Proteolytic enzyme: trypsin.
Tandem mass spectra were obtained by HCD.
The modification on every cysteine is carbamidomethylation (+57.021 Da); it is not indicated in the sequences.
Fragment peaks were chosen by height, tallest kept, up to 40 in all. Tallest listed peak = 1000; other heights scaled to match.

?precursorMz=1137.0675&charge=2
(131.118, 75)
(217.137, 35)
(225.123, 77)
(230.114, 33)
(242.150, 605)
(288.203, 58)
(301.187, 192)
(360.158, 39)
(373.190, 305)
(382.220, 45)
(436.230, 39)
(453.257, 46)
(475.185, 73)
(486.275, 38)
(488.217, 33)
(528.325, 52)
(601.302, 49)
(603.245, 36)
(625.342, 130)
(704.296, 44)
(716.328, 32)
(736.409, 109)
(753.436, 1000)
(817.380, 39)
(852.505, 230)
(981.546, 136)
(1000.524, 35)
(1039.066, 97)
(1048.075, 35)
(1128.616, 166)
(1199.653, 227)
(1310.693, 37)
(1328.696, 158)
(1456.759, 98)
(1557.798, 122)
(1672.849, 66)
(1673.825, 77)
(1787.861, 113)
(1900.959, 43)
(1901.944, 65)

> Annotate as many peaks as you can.
753.436 -> y7, 242.150 -> b2, 373.190 -> b3, 852.505 -> y8, 1199.653 -> y11, 301.187 -> y3, 1128.616 -> y10, 1328.696 -> y12, 981.546 -> y9, 1557.798 -> y14, 1787.861 -> y16, 736.409 -> y7-NH3, 1456.759 -> y13, 225.123 -> b2-NH3, 475.185 -> MLDD internal, 528.325 -> y5, 601.302 -> b5, 453.257 -> PQRA internal, 382.220 -> PQR internal, 817.380 -> b7, 360.158 -> MLD internal, 486.275 -> b4, 1310.693 -> y12-H2O, 488.217 -> QMLD internal, 230.114 -> TQ internal, 716.328 -> b6

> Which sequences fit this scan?
IQMLDDTQEAFEVPQRAPGK - near certain, 99%

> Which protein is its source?
FERM, ARHGEF and pleckstrin domain-containing protein 1 (FARP1, Q9Y4F1), residues 44 to 63.

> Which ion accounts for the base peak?
The ion y7 gives the peak at m/z 753.436; it corresponds to the last 7 residues (PQRAPGK), charge 1+.

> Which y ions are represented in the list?
y3, y5, y7, y8, y9, y10, y11, y12, y13, y14 and y16.

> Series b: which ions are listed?
b2, b3, b4, b5, b6 and b7.